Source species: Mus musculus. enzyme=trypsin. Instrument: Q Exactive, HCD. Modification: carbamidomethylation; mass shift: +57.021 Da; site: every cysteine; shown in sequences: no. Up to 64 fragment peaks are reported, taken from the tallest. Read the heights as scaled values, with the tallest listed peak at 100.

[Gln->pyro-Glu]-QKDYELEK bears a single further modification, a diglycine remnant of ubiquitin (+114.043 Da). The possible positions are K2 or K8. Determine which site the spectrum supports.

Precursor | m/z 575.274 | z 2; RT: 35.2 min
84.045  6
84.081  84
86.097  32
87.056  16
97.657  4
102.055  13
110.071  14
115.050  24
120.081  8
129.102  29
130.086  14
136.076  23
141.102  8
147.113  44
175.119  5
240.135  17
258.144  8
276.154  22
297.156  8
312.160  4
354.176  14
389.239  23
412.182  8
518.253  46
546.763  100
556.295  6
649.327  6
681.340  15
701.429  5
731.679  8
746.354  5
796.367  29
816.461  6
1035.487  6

K2 is the site: [Gln->pyro-Glu]-QK[GG]DYELEK. With the modification on K2 there is a fit to y(1) at 147.113, y(3) at 389.239 and y(6) at 796.367; with it on K8 there is not.

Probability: 99%
Assignments: 147.113 -> y(1), 276.154 -> y(2), 389.239 -> y(3), 681.340 -> y(5), 796.367 -> y(6), 354.176 -> b(2), 129.102 -> y(1)-H2O, 130.086 -> y(1)-NH3, 258.144 -> y(2)-H2O, 84.045 -> a(1), 84.081 -> K-NH3 immonium, 86.097 -> L/I immonium, 102.055 -> E immonium, 136.076 -> Y immonium